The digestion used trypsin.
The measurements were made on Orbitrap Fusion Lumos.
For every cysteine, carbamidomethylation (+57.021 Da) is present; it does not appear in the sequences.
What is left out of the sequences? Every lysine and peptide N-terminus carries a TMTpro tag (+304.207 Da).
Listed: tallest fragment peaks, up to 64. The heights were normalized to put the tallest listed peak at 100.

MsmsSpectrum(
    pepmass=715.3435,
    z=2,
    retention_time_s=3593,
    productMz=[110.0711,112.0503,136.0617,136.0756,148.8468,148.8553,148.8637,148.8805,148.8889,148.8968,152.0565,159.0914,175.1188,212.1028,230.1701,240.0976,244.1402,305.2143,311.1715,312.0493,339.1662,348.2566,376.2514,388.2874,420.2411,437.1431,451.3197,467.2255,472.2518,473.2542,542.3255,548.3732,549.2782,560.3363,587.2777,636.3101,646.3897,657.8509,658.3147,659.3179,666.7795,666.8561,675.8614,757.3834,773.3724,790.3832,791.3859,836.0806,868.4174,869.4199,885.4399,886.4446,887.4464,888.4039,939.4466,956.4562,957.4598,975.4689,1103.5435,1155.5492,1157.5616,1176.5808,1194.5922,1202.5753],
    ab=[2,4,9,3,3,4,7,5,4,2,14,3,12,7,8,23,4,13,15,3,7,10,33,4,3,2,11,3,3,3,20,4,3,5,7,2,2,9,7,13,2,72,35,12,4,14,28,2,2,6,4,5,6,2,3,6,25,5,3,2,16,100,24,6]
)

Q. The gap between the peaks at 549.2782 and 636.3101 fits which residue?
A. Peak-to-peak difference 87.0319; matches serine (S), residue mass 87.0320.

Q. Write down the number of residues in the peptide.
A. It contains 10 residues.

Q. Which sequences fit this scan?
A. APS[+79.9663]PGSTWSR, probability 0.99

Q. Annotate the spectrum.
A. 159.09 -> imm(W), 175.12 -> y1, 244.14 -> y2-H2O, 305.21 -> cleaved tag, 348.26 -> a1, 376.25 -> b1, 542.33 -> b3-H3PO4, 549.28 -> y4, 636.31 -> y5, 790.38 -> y7, 956.46 -> y9-H3PO4

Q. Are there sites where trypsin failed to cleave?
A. Count: 0.